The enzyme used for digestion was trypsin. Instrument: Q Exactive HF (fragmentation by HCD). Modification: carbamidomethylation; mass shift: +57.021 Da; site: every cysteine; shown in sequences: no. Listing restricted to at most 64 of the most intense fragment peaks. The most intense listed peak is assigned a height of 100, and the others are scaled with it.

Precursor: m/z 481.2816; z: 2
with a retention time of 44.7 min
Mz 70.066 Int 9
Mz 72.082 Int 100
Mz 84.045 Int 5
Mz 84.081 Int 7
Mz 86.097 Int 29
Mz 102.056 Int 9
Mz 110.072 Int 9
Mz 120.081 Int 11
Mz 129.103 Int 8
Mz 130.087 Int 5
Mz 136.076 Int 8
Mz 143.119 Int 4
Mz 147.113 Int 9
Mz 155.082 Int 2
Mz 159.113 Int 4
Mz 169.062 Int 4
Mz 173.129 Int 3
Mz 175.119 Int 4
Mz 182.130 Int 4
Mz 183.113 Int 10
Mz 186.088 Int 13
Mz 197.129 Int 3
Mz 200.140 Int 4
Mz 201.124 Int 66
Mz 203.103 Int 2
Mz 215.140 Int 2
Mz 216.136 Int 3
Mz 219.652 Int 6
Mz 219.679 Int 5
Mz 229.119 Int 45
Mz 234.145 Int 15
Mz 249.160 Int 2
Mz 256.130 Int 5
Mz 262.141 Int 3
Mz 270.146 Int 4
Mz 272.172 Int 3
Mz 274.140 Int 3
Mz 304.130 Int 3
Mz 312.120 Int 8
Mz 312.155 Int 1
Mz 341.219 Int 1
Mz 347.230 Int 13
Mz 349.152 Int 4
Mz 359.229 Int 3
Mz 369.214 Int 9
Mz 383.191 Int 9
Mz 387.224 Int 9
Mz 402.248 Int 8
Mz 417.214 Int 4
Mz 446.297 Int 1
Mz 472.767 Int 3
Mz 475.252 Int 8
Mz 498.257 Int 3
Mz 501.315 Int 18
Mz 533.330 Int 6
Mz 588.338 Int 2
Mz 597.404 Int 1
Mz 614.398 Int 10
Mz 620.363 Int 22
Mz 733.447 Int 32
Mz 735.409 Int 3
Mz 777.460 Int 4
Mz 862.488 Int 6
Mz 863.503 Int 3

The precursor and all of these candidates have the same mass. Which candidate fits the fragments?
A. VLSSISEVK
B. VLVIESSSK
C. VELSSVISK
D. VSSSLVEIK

(C)
Matching b and y ions: 3 for A, 3 for B, 9 for C and 3 for D.

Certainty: 99%
What each peak is:
72.082 → imm. V
84.045 → imm. E-H2O
84.081 → imm. K-NH3
86.097 → imm. L/I
102.056 → imm. E
129.103 → y1-H2O
130.087 → y1-NH3
147.113 → y1
201.124 → a2
215.140 → y4-NH3 2+
216.136 → y2-H2O
229.119 → b2
234.145 → y2
256.130 → SSV-H2O internal
274.140 → SSV internal
347.230 → y3
387.224 → LSSV internal
446.297 → y4
472.767 → prec-NH3 2+
498.257 → b5-H2O
533.330 → y5
620.363 → y6
733.447 → y7
862.488 → y8
Likely co-fragmented peptide: ANYIVGGLR (2+, m/z 481.78): y1 175.119, b2 186.088, b3 349.152, y4 402.248, y5 501.315, y6 614.398, y7 777.460